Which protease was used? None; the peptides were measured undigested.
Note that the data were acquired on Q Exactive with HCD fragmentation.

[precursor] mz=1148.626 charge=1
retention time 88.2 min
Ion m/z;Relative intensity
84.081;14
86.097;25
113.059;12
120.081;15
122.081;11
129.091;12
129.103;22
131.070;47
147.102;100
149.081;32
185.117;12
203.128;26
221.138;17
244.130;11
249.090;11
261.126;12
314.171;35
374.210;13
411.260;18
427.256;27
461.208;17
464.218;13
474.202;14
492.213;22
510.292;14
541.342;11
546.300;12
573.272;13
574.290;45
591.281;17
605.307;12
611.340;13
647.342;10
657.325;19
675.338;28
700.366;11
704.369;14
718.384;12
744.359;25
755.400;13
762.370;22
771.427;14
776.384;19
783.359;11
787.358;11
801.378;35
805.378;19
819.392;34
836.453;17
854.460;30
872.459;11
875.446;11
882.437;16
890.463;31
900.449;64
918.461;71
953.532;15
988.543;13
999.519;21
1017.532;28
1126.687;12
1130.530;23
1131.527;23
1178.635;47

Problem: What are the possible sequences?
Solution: AELLM[Oxidation]TSGVVL, probability 0.99

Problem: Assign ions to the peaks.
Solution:
- imm(L/I), 86.097
- internal SGV, 244.130
- b3, 314.171
- internal LLM[Oxidation], 374.210
- b4, 427.256
- b5-CH4SO, 510.292
- a5, 546.300
- b5, 574.290
- b6-CH4SO, 611.340
- a6, 647.342
- b6-H2O, 657.325
- b6, 675.338
- y7-H2O, 704.369
- b7-H2O, 744.359
- b7, 762.370
- b8-H2O, 801.378
- b8, 819.392
- b9-CH4SO, 854.460
- a9, 890.463
- b9-H2O, 900.449
- b9, 918.461
- b10-CH4SO, 953.532
- b10-H2O, 999.519
- b10, 1017.532

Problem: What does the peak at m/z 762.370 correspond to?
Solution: m/z: 762.370 | Ion: b7 | Description: the first 7 residues (AELLMTS), charge 1+

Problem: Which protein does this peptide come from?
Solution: CCR4-NOT transcription complex subunit 7 (CNOT7, Q9UIV1), residues 137 to 147; it is shared, with other genes numbering 1.

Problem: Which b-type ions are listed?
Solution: b3, b4, b5, b6, b7, b8, b9 and b10.